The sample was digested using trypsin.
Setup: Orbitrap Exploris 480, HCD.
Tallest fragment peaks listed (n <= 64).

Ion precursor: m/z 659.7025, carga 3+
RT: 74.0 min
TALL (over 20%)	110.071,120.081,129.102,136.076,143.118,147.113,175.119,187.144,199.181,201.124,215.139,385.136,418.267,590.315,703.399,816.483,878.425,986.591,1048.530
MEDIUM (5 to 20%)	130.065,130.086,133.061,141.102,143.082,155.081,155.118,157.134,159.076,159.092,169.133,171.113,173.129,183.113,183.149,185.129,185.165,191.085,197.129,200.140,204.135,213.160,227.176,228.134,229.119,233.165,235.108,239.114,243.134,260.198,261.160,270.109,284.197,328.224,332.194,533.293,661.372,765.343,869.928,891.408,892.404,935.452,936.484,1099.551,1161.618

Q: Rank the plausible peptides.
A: GTKEEGYLLGLLLGDGTLK (99%)

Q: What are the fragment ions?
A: y1-18 129.102 | y1-17 130.086 | immonium Y 136.076 | y1 147.113 | b2 159.076 | y4-17(2+) 201.124 | y2 260.198 | int LLG 284.197 | y4 418.267 | y5 533.293 | y6 590.315 | y7 703.399 | b7 765.343 | y8 816.483 | b8 878.425 | y10 986.591 | b10 1048.530 | b11 1161.618

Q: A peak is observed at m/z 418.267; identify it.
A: At m/z 418.267: y4, corresponding to the last 4 residues (GTLK), charge 1+.

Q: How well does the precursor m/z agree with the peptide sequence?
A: From the calculated m/z, 659.7016, an error of +1.3 ppm follows.